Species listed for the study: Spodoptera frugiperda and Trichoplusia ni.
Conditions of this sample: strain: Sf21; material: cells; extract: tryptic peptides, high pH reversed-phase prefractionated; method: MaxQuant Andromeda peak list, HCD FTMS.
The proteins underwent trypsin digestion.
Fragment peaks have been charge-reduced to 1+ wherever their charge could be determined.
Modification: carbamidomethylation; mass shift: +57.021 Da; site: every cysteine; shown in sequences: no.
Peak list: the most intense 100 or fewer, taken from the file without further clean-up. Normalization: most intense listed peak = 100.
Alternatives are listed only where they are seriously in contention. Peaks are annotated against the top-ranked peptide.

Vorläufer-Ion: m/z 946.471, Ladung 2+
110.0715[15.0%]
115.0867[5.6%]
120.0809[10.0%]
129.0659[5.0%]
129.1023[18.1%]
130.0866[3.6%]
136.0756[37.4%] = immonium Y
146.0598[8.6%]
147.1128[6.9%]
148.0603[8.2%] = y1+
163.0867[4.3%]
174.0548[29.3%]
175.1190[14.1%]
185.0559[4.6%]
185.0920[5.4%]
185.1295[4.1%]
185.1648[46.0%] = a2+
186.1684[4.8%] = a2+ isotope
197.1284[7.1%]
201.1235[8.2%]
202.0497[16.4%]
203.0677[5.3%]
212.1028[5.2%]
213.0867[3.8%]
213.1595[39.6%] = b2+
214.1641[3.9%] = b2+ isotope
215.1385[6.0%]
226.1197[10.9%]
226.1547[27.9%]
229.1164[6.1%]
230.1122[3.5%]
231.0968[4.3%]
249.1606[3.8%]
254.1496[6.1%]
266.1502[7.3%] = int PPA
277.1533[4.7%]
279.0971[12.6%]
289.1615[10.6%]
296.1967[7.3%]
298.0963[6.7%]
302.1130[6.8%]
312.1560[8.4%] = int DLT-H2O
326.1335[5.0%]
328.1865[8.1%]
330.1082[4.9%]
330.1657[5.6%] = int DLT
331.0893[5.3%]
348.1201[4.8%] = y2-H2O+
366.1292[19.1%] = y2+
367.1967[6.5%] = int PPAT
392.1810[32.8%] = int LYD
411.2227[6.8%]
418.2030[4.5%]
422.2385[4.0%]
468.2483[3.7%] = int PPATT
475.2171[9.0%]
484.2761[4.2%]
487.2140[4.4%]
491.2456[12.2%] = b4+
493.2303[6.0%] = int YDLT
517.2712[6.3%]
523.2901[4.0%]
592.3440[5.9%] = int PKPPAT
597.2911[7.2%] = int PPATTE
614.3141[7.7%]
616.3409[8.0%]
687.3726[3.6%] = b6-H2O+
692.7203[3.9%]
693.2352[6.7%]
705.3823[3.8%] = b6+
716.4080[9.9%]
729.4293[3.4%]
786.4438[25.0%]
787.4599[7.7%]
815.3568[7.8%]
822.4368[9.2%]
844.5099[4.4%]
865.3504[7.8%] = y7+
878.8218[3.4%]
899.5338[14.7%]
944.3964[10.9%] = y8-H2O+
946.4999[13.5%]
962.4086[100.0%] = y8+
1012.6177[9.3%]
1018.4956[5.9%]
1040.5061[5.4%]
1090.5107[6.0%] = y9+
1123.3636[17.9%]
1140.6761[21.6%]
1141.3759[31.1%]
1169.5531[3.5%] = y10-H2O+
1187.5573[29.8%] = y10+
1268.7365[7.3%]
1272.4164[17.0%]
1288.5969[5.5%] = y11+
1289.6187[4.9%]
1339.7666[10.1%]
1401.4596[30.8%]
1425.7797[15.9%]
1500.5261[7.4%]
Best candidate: VLYDLTPKPPATTEW[+31.9898]E
Confidence: high, 90%
Molecular formula: C87H130N18O29
Theoretical neutral mass: 1890.9251 Da
Share of listed intensity explained: 39%
Backbone bonds with an ion: 9 of 15
Order not fixed by the main ion series: V1-L2, Y3-D4, P10-E14